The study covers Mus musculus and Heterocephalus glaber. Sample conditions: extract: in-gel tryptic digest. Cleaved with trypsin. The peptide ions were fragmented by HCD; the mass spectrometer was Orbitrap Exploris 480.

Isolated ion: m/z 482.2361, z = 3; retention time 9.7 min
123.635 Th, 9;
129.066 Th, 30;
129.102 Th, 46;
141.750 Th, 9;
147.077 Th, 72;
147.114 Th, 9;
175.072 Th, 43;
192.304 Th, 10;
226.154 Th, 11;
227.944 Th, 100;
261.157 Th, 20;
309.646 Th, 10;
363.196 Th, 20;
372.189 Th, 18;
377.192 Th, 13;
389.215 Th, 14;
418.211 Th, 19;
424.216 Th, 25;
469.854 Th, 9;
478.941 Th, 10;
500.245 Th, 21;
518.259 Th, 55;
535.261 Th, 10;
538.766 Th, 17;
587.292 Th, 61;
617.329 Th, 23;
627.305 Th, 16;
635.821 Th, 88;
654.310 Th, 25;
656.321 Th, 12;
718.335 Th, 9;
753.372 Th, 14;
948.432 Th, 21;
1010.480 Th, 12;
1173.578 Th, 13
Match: SSPPKDSEVEQNK (confidence 0.99)
Chemical formula: C59H97N17O25; Calculated mass: 1443.6842 Da; Matched intensity: 67%; Observed mass: 1443.686 Da
Fragment matches:
| m/z | ion |
|---|---|
| 147.114 | y1 |
| 261.157 | y2 |
| 389.215 | y3 |
| 518.259 | y4 |
| 617.329 | y5 |
| 948.432 | y8 |
| 538.766 | y9(2+) |
| 1173.578 | y10 |
| 587.292 | y10(2+) |
| 635.821 | y11(2+) |
| 424.216 | y11(3+) |
| 175.072 | b2 |
| 129.102 | y1-H2O |
| 372.189 | y3-NH3 |
| 500.245 | y4-H2O |
| 627.305 | y11-NH3(2+) |
| 147.077 | a2 |
| 226.154 | int(PK) |
| 654.310 | int(PPKDSE) |